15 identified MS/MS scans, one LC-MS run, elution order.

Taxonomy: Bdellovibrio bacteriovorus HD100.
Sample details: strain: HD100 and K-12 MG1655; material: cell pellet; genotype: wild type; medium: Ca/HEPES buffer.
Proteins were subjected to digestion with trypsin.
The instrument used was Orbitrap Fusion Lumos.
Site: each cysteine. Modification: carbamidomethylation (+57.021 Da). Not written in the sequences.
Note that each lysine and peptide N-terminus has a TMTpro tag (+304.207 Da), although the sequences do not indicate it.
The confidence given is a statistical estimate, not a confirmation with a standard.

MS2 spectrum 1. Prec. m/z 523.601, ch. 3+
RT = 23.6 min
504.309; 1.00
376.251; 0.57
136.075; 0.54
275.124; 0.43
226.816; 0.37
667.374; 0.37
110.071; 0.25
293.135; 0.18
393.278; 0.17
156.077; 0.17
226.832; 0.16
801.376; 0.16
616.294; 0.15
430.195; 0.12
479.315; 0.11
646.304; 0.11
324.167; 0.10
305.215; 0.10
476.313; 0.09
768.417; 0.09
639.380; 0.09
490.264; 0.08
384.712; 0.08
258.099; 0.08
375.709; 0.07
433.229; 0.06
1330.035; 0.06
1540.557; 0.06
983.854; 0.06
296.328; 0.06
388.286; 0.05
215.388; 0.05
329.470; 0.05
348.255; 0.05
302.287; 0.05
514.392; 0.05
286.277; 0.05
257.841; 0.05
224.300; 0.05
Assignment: AQYTGQSVHHH
How sure: 0.99
Monoisotopic mass: 1567.7816 Da
Bond coverage: 8 of 10
Taxon: Bdellovibrio bacteriovorus
Fragment ions: 156.077 = y1; 293.135 = y2; 430.195 = y3; 616.294 = y5; 801.376 = y7; 376.251 = b1; 504.309 = b2; 667.374 = b3; 768.417 = b4; 275.124 = y2-H2O; 348.255 = a1; 476.313 = a2; 639.380 = a3; 324.167 = SVH internal; 110.071 = Imm-H; 136.075 = Imm-Y; 305.215 = whole tag

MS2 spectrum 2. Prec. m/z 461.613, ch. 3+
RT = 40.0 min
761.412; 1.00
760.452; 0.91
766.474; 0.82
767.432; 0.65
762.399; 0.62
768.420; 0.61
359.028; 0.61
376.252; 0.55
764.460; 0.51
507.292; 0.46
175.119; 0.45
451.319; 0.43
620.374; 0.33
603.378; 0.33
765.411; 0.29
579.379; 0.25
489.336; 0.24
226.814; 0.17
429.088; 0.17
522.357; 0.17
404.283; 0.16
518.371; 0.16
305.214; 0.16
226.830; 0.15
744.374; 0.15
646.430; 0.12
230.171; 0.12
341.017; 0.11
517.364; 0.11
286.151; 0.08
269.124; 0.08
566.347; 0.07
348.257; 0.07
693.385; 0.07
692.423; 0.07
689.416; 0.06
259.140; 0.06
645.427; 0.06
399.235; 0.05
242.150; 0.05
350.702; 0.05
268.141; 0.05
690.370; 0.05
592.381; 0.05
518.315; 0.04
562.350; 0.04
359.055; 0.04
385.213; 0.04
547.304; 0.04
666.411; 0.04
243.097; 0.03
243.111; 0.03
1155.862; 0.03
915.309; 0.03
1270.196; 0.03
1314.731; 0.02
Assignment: ALNNSGAK
How sure: 0.99
Monoisotopic mass: 1381.8175 Da
Bond coverage: 7 of 7
Taxon: Bdellovibrio bacteriovorus
Fragment ions: 451.319 = y1; 522.357 = y2; 579.379 = y3; 666.411 = y4; 376.252 = b1; 489.336 = b2; 603.378 = b3; 562.350 = y3-NH3; 348.257 = a1; 305.214 = whole tag

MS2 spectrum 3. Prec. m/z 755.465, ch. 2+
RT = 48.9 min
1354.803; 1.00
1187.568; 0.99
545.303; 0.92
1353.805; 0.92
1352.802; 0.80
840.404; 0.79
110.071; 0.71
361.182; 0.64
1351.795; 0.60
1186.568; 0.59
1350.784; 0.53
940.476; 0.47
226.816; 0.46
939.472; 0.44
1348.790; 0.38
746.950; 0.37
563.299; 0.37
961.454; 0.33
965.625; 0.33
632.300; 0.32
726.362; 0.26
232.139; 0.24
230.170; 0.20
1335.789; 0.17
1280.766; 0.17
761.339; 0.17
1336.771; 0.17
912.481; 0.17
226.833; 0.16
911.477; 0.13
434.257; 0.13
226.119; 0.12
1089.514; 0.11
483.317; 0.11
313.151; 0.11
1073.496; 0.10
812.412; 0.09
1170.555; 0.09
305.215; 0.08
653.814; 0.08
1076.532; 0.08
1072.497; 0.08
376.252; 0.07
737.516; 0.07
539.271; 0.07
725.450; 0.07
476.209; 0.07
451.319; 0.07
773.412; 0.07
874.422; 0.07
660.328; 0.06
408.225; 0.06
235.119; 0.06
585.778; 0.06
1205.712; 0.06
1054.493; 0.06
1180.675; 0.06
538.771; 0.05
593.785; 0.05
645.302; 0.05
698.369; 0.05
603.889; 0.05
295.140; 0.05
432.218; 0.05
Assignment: KLDLQER
How sure: 0.90
Monoisotopic mass: 1508.9172 Da
Bond coverage: 5 of 6
Taxon: Bdellovibrio bacteriovorus
Fragment ions: 432.218 = y3; 545.303 = y4; 660.328 = y5; 773.412 = y6; 737.516 = b1; 965.625 = b3; 603.889 = b5++; 746.950 = precursor-NH3++; 305.215 = whole tag
Another precursor seems to contribute: EEYNVHPQSIEGVDEGR (3+), giving 232.139 = y2; 361.182 = y3; 476.209 = y4; 563.299 = b2; 632.300 = y6; 726.362 = b3; 761.339 = y7; 840.404 = b4; 874.422 = y8; 939.472 = b5; 961.454 = y9; 1076.532 = b6; 1089.514 = y10; 1186.568 = y11

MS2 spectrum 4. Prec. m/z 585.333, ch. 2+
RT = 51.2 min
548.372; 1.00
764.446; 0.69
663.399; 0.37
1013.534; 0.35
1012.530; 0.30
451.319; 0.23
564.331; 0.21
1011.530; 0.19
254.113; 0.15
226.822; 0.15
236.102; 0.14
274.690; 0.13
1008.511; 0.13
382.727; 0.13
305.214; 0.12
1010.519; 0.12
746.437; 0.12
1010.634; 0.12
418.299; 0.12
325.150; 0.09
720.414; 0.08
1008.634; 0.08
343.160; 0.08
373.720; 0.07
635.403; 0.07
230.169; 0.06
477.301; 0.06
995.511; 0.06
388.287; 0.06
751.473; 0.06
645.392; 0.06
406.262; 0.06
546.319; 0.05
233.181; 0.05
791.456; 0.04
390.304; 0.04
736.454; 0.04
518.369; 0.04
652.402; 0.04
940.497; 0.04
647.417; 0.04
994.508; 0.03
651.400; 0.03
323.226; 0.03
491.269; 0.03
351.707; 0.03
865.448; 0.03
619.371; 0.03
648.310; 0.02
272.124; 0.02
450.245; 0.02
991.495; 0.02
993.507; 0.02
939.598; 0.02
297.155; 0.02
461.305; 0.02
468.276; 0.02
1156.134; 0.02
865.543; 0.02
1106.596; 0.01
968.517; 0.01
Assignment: SINTAFGR
How sure: 0.90
Monoisotopic mass: 1168.6525 Da
Bond coverage: 3 of 7
Taxon: Bdellovibrio bacteriovorus
Fragment ions: 450.245 = y4; 619.371 = b3; 720.414 = b4; 791.456 = b5; 648.310 = y6-NH3; 305.214 = whole tag

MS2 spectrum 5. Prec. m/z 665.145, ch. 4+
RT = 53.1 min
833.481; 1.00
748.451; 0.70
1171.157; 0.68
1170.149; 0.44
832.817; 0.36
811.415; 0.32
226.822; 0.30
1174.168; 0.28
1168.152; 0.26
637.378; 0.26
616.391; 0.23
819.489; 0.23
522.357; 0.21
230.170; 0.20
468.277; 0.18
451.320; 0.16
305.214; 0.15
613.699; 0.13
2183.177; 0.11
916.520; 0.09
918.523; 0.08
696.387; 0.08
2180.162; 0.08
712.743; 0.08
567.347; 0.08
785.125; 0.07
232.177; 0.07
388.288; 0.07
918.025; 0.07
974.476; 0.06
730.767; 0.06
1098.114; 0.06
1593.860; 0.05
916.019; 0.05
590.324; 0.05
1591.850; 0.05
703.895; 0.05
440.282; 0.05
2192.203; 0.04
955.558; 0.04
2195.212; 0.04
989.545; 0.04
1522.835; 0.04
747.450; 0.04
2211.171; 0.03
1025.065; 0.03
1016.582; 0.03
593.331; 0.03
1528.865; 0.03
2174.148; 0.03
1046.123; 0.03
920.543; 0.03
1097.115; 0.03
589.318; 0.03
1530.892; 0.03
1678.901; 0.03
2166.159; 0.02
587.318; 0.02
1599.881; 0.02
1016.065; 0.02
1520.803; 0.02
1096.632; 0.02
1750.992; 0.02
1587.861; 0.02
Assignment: YVEDYKKAPEAK
How sure: 0.99
Monoisotopic mass: 2656.5582 Da
Bond coverage: 10 of 11
Taxon: Bdellovibrio bacteriovorus
Fragment ions: 451.320 = y1; 522.357 = y2; 748.451 = y4; 819.489 = y5; 616.391 = y8+++; 1046.123 = y10++; 730.767 = y11+++; 468.277 = b1; 567.347 = b2; 696.387 = b3; 811.415 = b4; 974.476 = b5; 703.895 = b6++; 613.699 = b7+++; 955.558 = b8++; 637.378 = b8+++; 712.743 = b10+++; 440.282 = a1; 305.214 = whole tag

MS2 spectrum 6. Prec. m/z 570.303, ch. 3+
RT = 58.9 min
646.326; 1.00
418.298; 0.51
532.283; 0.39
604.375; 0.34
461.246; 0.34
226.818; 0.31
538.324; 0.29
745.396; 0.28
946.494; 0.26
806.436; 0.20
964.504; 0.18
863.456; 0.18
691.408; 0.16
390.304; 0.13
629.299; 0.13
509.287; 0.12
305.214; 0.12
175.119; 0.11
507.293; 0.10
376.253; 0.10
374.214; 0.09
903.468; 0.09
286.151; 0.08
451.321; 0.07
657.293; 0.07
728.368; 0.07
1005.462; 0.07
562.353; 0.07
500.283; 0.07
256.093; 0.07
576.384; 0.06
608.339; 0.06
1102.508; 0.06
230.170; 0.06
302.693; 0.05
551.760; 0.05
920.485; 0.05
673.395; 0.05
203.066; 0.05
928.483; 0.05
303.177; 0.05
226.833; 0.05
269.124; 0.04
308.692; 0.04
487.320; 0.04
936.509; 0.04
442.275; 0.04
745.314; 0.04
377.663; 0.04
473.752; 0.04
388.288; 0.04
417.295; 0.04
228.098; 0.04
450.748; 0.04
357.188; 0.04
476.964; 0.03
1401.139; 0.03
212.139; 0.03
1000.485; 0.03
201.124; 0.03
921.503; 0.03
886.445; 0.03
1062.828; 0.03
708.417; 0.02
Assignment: LWSDGTVNASAQR
How sure: 0.99
Monoisotopic mass: 1707.8865 Da
Bond coverage: 12 of 12
Taxon: Bdellovibrio bacteriovorus
Fragment ions: 175.119 = y1; 303.177 = y2; 374.214 = y3; 461.246 = y4; 532.283 = y5; 646.326 = y6; 745.396 = y7; 903.468 = y9; 418.298 = b1; 604.375 = b2; 691.408 = b3; 806.436 = b4; 863.456 = b5; 964.504 = b6; 286.151 = y2-NH3; 357.188 = y3-NH3; 629.299 = y6-NH3; 728.368 = y7-NH3; 1000.485 = y10-H2O; 673.395 = b3-H2O; 946.494 = b6-H2O; 390.304 = a1; 576.384 = a2; 936.509 = a6; 201.124 = TV internal; 203.066 = SD internal; 305.214 = whole tag

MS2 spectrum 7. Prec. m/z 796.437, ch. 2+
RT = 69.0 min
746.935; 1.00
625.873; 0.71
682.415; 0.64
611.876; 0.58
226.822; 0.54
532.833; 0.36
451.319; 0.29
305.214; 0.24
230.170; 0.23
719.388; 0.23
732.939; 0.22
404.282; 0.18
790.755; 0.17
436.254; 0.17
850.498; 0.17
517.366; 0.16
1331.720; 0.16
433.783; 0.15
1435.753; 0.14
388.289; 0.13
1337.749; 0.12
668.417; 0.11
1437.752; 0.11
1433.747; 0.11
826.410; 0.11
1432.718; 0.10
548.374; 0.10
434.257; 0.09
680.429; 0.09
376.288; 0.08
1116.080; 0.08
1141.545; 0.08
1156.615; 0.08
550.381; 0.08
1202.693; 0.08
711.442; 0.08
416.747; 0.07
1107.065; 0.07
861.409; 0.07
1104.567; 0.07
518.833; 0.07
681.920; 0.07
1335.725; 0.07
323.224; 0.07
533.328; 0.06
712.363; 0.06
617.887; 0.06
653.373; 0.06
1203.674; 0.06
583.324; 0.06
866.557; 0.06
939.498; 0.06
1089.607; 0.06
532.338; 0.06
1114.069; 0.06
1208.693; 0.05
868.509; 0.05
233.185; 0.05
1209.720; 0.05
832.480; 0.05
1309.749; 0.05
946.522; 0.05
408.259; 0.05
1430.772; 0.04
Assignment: MFENLSDK
How sure: 0.90
Monoisotopic mass: 1590.8573 Da
Bond coverage: 6 of 7
Taxon: Bdellovibrio bacteriovorus
Fragment ions: 451.319 = y1; 653.373 = y3; 1156.615 = y7; 436.254 = b1; 583.324 = b2; 712.363 = b3; 826.410 = b4; 939.498 = b5; 1141.545 = b7; 408.259 = a1; 305.214 = whole tag

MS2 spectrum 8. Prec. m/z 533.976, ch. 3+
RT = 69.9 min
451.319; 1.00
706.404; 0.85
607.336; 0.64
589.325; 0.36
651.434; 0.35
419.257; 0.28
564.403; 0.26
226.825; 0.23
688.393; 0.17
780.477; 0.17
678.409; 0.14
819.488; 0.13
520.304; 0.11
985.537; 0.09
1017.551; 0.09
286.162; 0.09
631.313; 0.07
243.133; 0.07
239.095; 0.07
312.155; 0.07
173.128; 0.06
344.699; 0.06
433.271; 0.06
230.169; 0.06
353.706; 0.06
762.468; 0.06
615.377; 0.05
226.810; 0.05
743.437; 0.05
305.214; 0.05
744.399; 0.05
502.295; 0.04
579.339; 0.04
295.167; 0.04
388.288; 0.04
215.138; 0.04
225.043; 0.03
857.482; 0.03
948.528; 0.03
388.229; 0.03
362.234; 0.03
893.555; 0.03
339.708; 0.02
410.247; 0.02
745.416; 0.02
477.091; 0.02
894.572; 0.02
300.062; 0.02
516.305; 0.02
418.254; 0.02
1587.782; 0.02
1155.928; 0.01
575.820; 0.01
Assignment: NPVQIINEAAAR
How sure: 0.90
Monoisotopic mass: 1598.9065 Da
Bond coverage: 7 of 11
Taxon: Bdellovibrio bacteriovorus
Fragment ions: 388.229 = y4; 631.313 = y6; 744.399 = y7; 857.482 = y8; 985.537 = y9; 419.257 = b1; 516.305 = b2; 615.377 = b3; 743.437 = b4; 305.214 = whole tag

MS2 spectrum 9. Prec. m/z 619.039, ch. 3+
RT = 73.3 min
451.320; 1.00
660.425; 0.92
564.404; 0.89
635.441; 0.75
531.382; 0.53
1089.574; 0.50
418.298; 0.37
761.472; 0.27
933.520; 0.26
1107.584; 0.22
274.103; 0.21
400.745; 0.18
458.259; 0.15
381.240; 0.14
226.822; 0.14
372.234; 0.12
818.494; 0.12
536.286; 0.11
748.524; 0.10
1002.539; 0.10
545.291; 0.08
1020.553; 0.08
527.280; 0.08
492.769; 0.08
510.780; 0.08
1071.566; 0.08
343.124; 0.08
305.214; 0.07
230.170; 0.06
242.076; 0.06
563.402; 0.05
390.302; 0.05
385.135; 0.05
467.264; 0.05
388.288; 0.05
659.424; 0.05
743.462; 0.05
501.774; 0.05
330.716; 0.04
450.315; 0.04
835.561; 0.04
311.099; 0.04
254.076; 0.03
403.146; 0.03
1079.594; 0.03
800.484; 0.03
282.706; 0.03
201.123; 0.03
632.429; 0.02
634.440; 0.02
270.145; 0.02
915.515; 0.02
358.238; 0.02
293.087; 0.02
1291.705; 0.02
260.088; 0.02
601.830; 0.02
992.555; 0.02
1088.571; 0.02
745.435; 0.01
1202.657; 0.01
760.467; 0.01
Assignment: IIETGDSSLALK
How sure: 0.99
Monoisotopic mass: 1854.0959 Da
Bond coverage: 11 of 11
Taxon: Bdellovibrio bacteriovorus
Fragment ions: 451.320 = y1; 564.404 = y2; 282.706 = y2++; 635.441 = y3; 748.524 = y4; 835.561 = y5; 418.298 = b1; 531.382 = b2; 660.425 = b3; 761.472 = b4; 818.494 = b5; 933.520 = b6; 1020.553 = b7; 1107.584 = b8; 1291.705 = b10; 743.462 = b4-H2O; 800.484 = b5-H2O; 915.515 = b6-H2O; 1002.539 = b7-H2O; 1089.574 = b8-H2O; 1202.657 = b9-H2O; 390.302 = a1; 632.429 = a3; 992.555 = a7; 1079.594 = a8; 201.123 = SL internal; 242.076 = GDS-H2O internal; 260.088 = GDS internal; 274.103 = TGD internal; 403.146 = ETGD internal; 305.214 = whole tag

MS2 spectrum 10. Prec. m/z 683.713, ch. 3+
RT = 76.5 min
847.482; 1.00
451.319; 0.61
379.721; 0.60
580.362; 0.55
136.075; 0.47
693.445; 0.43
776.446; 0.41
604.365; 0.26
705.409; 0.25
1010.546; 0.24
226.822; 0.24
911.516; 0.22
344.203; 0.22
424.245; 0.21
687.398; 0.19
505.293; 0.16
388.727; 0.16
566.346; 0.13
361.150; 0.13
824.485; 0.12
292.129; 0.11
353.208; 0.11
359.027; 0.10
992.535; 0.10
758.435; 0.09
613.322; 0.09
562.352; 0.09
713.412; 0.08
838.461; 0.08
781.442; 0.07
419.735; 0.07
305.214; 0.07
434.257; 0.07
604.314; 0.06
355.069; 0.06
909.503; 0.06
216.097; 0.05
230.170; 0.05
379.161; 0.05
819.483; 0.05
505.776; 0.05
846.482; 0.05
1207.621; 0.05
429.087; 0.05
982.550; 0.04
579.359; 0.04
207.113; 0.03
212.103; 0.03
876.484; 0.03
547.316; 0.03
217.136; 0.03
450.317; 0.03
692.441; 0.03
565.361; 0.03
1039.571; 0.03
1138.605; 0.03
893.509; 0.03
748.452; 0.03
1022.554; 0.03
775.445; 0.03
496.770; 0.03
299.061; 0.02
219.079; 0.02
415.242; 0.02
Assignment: EAVTAAYQSMLEK
How sure: 0.99
Monoisotopic mass: 2048.1109 Da
Bond coverage: 12 of 12
Taxon: Bdellovibrio bacteriovorus
Fragment ions: 451.319 = y1; 580.362 = y2; 693.445 = y3; 824.485 = y4; 911.516 = y5; 1039.571 = y6; 434.257 = b1; 505.293 = b2; 604.365 = b3; 705.409 = b4; 776.446 = b5; 847.482 = b6; 1010.546 = b7; 1138.605 = b8; 562.352 = y2-H2O; 893.509 = y5-H2O; 1022.554 = y6-NH3; 687.398 = b4-H2O; 758.435 = b5-H2O; 992.535 = b7-H2O; 1207.621 = b9-H2O; 748.452 = a5; 819.483 = a6; 982.550 = a7; 216.097 = QS internal; 219.079 = SM internal; 292.129 = YQ internal; 361.150 = YQS-H2O internal; 379.161 = YQS internal; 136.075 = Imm-Y; 305.214 = whole tag

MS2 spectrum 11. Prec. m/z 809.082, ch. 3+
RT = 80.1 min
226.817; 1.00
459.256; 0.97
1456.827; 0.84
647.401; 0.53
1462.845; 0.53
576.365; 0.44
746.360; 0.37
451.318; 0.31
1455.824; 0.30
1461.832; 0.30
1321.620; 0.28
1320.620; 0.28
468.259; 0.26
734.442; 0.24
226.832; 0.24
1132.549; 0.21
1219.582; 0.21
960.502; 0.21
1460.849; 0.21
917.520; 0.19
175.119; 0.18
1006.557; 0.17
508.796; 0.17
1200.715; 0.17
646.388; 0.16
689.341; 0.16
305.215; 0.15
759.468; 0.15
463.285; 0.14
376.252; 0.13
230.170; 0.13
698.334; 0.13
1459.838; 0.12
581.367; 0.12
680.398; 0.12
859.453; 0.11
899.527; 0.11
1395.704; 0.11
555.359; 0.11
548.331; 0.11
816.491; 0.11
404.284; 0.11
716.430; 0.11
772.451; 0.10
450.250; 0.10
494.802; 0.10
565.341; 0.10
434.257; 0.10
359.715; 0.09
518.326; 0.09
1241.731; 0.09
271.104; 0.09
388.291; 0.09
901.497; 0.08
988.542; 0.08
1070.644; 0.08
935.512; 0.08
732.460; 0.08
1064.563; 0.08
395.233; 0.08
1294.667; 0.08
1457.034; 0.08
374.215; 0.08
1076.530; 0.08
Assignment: GTLASNSAVTSGDTLGGFYFR
How sure: 0.99
Monoisotopic mass: 2424.2246 Da
Bond coverage: 14 of 20
Taxon: Bdellovibrio bacteriovorus
Fragment ions: 175.119 = y1; 689.341 = y5; 746.360 = y6; 859.453 = y7; 960.502 = y8; 1132.549 = y10; 1219.582 = y11; 1320.620 = y12; 463.285 = b2; 576.365 = b3; 647.401 = b4; 734.442 = b5; 935.512 = b7; 1006.557 = b8; 716.430 = b5-H2O; 988.542 = b8-H2O; 305.215 = whole tag; 1321.620 = y12 13C

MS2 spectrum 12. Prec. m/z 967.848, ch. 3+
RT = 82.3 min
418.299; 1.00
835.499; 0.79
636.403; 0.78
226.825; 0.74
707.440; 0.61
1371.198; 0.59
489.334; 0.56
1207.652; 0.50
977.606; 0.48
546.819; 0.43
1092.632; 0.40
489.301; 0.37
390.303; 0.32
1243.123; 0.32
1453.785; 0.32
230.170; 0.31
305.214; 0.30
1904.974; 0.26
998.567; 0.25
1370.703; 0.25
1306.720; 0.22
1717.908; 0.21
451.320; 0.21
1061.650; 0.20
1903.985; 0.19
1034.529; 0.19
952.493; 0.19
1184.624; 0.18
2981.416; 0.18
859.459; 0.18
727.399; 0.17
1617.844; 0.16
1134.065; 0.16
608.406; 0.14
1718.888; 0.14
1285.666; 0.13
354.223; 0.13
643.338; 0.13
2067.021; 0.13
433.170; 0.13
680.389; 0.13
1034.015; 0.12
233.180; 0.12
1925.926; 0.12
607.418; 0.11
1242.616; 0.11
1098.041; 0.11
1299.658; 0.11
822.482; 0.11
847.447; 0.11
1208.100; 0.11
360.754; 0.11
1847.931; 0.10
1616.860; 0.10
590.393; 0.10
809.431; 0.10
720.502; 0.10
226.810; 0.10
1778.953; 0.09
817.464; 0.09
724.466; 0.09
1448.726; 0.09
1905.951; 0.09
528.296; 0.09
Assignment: LAFAQYGETYFVDDQEIKR
How sure: 0.99
Monoisotopic mass: 2900.5206 Da
Bond coverage: 15 of 18
Taxon: Bdellovibrio bacteriovorus
Fragment ions: 607.418 = y2; 720.502 = y3; 360.754 = y3++; 977.606 = y5; 489.301 = y5++; 1092.632 = y6; 546.819 = y6++; 1207.652 = y7; 1306.720 = y8; 1453.785 = y9; 727.399 = y9++; 1616.860 = y10; 1717.908 = y11; 859.459 = y11++; 1903.985 = y13; 952.493 = y13++; 2067.021 = y14; 1034.015 = y14++; 1098.041 = y15++; 1242.616 = y18++; 418.299 = b1; 489.334 = b2; 636.403 = b3; 707.440 = b4; 835.499 = b5; 998.567 = b6; 1184.624 = b8; 1285.666 = b9; 1448.726 = b10; 590.393 = y2-NH3; 390.303 = a1; 608.406 = a3; 305.214 = whole tag; 1243.123 = y18++ 13C; 1904.974 = y13 13C

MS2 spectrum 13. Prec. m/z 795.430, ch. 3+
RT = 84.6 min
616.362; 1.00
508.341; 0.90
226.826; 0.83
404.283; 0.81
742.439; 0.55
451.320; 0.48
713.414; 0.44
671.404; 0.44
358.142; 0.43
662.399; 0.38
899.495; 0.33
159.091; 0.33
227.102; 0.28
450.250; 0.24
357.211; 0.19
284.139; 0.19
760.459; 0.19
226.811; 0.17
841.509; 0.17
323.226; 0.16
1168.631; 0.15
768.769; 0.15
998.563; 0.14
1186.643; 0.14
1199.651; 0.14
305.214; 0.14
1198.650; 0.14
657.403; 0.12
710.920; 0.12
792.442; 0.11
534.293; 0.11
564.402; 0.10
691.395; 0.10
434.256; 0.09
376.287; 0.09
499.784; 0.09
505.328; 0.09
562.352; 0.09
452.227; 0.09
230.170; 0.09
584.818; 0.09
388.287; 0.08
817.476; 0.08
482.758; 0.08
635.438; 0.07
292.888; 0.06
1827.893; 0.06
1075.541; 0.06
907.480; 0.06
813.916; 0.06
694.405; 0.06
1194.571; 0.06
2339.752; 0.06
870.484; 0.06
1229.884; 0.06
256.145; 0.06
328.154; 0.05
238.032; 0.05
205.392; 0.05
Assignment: VPDPWVSTPEMVAYGK
How sure: 0.99
Monoisotopic mass: 2383.2743 Da
Bond coverage: 11 of 15
Taxon: Bdellovibrio bacteriovorus
Fragment ions: 451.320 = y1; 508.341 = y2; 671.404 = y3; 742.439 = y4; 841.509 = y5; 1198.650 = y8; 404.283 = b1; 616.362 = b3; 713.414 = b4; 899.495 = b5; 998.563 = b6; 1186.643 = b8; 1168.631 = b8-H2O; 376.287 = a1; 227.102 = PE internal; 256.145 = PW-CO internal; 284.139 = PW internal; 358.142 = PEM internal; 159.091 = Imm-W; 305.214 = whole tag; 1199.651 = y8 13C

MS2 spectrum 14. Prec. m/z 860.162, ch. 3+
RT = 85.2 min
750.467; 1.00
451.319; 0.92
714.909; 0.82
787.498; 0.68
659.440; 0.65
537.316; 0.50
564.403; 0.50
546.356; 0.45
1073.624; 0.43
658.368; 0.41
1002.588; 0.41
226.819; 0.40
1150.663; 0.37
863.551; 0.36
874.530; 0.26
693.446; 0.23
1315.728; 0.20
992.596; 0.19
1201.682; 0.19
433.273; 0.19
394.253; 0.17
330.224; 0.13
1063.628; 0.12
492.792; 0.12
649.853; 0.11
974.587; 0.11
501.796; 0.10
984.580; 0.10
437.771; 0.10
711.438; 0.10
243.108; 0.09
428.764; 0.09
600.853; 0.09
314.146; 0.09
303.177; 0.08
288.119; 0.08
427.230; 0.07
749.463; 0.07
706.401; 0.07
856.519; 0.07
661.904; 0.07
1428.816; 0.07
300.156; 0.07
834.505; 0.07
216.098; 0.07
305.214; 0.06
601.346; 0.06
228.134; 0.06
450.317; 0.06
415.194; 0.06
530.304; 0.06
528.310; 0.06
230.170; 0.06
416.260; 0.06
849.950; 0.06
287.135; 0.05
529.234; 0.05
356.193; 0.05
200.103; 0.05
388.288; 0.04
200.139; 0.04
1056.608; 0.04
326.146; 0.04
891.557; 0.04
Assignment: QLLQSQAQNISAELGELK
How sure: 0.99
Monoisotopic mass: 2577.4623 Da
Bond coverage: 17 of 17
Taxon: Bdellovibrio bacteriovorus
Fragment ions: 451.319 = y1; 564.403 = y2; 693.446 = y3; 750.467 = y4; 863.551 = y5; 992.596 = y6; 1063.628 = y7; 1150.663 = y8; 433.273 = b1; 546.356 = b2; 659.440 = b3; 787.498 = b4; 874.530 = b5; 1002.588 = b6; 1073.624 = b7; 1201.682 = b8; 1315.728 = b9; 1428.816 = b10; 974.587 = y6-H2O; 856.519 = b5-H2O; 984.580 = b6-H2O; 1056.608 = b7-NH3; 200.103 = QA internal; 200.139 = NI-CO internal; 216.098 = QS internal; 228.134 = NI internal; 243.108 = QN internal; 287.135 = SQA internal; 288.119 = SAE internal; 300.156 = ELG internal; 314.146 = AQN internal; 356.193 = QNI internal; 415.194 = QSQA internal; 427.230 = AQNI internal; 305.214 = whole tag

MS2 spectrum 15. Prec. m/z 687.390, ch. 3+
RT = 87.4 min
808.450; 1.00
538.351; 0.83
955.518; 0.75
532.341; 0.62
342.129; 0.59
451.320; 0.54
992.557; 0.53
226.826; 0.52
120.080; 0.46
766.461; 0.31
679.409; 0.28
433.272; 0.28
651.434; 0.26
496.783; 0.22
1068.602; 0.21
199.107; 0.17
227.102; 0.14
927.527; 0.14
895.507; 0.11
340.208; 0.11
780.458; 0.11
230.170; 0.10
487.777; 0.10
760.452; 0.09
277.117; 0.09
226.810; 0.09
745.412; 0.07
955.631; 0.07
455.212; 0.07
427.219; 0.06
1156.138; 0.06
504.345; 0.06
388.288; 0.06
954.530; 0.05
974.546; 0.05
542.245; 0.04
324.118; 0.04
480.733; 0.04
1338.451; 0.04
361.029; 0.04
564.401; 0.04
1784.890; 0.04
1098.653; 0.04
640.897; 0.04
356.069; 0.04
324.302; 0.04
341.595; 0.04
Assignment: QVFEFLPEDLSK
How sure: 0.99
Monoisotopic mass: 2059.1487 Da
Bond coverage: 11 of 11
Taxon: Bdellovibrio bacteriovorus
Fragment ions: 451.320 = y1; 538.351 = y2; 651.434 = y3; 766.461 = y4; 895.507 = y5; 992.557 = y6; 496.783 = y6++; 433.272 = b1; 532.341 = b2; 679.409 = b3; 808.450 = b4; 955.518 = b5; 1068.602 = b6; 974.546 = y6-H2O; 487.777 = y6-H2O++; 504.345 = a2; 780.458 = a4; 927.527 = a5; 199.107 = PE-CO internal; 227.102 = PE internal; 277.117 = FE internal; 324.118 = PED-H2O internal; 342.129 = PED internal; 455.212 = LPED internal; 542.245 = PEDLS internal; 120.080 = Imm-F